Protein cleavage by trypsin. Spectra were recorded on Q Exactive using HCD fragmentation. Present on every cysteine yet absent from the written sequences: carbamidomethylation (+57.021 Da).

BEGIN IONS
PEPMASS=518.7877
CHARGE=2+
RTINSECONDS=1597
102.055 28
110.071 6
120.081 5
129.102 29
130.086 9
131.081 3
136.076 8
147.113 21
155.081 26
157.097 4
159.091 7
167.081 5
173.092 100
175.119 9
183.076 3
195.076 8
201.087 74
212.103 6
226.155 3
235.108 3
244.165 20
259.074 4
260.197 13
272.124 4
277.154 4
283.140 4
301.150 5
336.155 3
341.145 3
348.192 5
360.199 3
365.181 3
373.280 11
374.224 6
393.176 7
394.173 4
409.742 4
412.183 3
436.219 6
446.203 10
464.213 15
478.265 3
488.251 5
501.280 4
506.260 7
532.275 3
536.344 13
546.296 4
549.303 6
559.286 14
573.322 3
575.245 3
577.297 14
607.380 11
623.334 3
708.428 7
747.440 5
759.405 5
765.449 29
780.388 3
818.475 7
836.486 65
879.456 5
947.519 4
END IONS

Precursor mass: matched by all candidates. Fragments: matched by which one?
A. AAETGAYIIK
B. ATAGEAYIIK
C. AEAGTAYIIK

Candidate C.

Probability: 99%
Fragment assignments: 147.113 is y1 +K | 260.197 is y2 +I | 373.280 is y3 +I | 536.344 is y4 +Y | 607.380 is y5 +A | 708.428 is y6 +T | 765.449 is y7 +G | 836.486 is y8 +A | 201.087 is b2 +AE | 272.124 is b3 +A | 129.102 is y1-H2O | 130.086 is y1-NH3 | 747.440 is y7-H2O | 374.224 is y7-H2O^2 | 818.475 is y8-H2O | 409.742 is y8-H2O^2 | 947.519 is y9-H2O | 183.076 is b2-H2O | 412.183 is b5-H2O | 173.092 is a2 | 235.108 is int AY | 277.154 is int YI | 301.150 is int AGTA | 336.155 is int TAY | 348.192 is int AYI | 393.176 is int GTAY | 102.055 is immonium E | 136.076 is immonium Y